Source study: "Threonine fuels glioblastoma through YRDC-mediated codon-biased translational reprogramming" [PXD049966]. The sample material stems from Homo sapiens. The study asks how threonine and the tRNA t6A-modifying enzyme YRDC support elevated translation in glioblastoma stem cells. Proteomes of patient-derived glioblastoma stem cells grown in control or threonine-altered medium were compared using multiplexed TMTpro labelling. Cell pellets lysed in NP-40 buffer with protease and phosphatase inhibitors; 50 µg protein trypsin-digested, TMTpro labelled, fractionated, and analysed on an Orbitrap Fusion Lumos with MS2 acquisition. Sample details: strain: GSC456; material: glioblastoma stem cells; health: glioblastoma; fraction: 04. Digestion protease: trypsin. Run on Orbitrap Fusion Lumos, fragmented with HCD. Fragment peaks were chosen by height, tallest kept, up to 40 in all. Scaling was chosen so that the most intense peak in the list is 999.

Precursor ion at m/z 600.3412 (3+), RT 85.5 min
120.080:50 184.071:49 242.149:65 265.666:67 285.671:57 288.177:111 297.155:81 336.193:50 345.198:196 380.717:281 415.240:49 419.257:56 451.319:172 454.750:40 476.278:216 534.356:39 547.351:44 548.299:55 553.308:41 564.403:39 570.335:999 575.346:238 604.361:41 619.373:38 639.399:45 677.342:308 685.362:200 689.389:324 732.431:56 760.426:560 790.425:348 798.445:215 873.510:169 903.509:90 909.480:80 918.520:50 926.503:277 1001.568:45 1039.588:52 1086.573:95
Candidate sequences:
1. (+304.21)-NGVNALQLDPALNR, 0.99
Modifications: a TMTpro tag on the N-terminus
Formula: C71[13C]7H132N22[15N]2O24
Precursor error: -0.2 ppm
Share of listed intensity explained: 62%
Bonds covered: 9 of 13
Protein: WD repeat-containing protein 48 (WDR48, Q8TAF3)
Organism: Homo sapiens
Neutral mass: 1798.002 Da
Order taken from the database: P10-R14
Peak labels:
242.149,LQ internal
285.671,y5++
419.257,b1
454.750,y8-H2O++
476.278,b2
547.351,a3
553.308,y5-NH3
570.335,y5
575.346,b3
685.362,y6
689.389,b4
732.431,a5
760.426,b5
798.445,y7
873.510,b6
909.480,y8-NH3
926.503,y8
1001.568,b7
1039.588,y9